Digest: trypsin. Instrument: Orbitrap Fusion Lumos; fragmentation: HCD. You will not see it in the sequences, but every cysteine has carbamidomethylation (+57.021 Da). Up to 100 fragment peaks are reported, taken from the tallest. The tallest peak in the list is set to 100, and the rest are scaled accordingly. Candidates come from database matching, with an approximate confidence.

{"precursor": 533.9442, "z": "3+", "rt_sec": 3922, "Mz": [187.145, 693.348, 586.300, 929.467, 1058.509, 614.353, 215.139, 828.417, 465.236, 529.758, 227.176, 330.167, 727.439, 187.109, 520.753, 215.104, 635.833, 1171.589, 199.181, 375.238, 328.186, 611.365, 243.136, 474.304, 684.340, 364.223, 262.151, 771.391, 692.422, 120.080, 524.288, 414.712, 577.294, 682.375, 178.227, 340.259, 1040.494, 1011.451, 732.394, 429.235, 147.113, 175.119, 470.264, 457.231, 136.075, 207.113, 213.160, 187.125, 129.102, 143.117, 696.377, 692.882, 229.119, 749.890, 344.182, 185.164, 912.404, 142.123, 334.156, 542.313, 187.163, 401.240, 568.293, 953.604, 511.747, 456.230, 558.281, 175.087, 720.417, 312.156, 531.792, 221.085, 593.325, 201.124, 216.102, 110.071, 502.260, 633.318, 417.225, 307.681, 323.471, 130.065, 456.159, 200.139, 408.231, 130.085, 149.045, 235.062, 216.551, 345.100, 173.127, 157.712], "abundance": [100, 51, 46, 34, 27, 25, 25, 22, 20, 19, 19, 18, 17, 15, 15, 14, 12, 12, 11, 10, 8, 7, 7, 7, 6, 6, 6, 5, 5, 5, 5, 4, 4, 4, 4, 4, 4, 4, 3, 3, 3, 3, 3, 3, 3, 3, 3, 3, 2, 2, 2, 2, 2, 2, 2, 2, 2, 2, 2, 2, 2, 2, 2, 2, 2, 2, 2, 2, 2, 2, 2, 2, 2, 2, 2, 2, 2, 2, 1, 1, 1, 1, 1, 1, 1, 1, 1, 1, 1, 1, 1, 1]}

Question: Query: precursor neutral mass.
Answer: 1598.811 Da, the result of (m/z minus 1.00728) times 3.

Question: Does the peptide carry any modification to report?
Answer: No, none.

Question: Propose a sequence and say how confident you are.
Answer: TLDVLETGCHVLSR [firm, 99%]

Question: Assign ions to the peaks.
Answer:
110.07 imm. H
173.13 internal LS-CO
175.12 y1
185.16 internal VL-CO
187.11 internal DV-CO
187.15 a2
201.12 internal LS
213.16 internal VL
215.10 internal DV
215.14 b2
229.12 internal LD
243.14 internal LE
262.15 y2
312.16 b3-H2O
328.19 internal LDV
330.17 b3
344.18 internal LET
375.24 y3
401.24 a4
414.71 y7^2+
429.24 b4
456.23 y8-H2O^2+
457.23 internal DVLE
465.24 y8^2+
474.30 y4
520.75 y9-H2O^2+
529.76 y9^2+
577.29 y10-H2O^2+
586.30 y10^2+
611.37 y5
635.83 y11^2+
684.34 y12-H2O^2+
693.35 y12^2+
749.89 y13^2+
771.39 y6
828.42 y7
929.47 y8
1040.49 y9-H2O
1058.51 y9
1171.59 y10

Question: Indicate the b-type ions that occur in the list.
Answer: b2, b3 and b4.

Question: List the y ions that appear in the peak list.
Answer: y1, y2, y3, y4, y5, y6, y7, y8, y9, y10, y11, y12 and y13.

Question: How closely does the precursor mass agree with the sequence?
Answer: The calculated m/z equals 533.9435; accordingly, the error equals +1.3 ppm.